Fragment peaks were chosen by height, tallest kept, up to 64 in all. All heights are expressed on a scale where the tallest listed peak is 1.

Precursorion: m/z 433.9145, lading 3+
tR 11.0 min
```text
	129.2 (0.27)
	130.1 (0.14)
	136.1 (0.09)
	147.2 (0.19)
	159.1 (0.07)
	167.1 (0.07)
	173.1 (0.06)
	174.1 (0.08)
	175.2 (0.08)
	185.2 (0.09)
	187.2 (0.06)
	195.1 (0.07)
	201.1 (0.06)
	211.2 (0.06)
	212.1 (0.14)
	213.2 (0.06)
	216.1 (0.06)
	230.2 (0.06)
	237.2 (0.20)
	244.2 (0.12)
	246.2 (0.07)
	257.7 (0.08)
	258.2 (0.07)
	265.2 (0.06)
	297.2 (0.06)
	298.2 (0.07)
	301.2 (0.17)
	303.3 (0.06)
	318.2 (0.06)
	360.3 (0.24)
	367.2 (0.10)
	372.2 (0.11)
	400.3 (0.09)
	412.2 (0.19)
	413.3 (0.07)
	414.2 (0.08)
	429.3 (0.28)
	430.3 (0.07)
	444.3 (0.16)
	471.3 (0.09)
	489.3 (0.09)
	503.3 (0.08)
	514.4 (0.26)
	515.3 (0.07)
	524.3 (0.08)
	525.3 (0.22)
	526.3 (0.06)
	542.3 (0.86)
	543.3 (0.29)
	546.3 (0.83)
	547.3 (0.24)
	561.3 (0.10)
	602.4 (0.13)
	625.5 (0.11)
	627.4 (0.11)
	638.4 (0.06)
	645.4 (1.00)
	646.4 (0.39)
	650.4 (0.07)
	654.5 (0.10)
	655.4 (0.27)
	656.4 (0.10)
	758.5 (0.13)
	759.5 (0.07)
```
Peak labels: y1-H2O (129.2); y1 (147.2); y2 (246.2); b3 (301.2); y3 (303.3); y4 (360.3); b4-NH3 (412.2); b4-NH3 13C (413.3); b4 (429.3); b4 13C (430.3); y5 (489.3); a5 (514.4); b5-H2O (524.3); b5-NH3 (525.3); b5-NH3 13C (526.3); b5 (542.3); b5 13C (543.3); y6 (546.3); y6 13C (547.3); y7-H2O or a6 (627.4); b6-NH3 (638.4); y7 (645.4); y7 13C (646.4); b6 (655.4); b6 13C (656.4); y8 (758.5); y8 13C (759.5)
Best match: KGDQIIVGEGGVK 0.99
Modifications: none
Error: +1.7 ppm
Bond coverage: 10 of 12
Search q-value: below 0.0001
Observed mass: 1298.722 Da

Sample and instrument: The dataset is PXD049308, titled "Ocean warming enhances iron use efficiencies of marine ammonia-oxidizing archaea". The sample comes from Nitrosopumilus maritimus SCM1. The enzyme used for digestion was trypsin. Instrument for these spectra: Orbitrap Fusion. Low-resolution MS/MS; allow 0.5 m/z on fragment masses.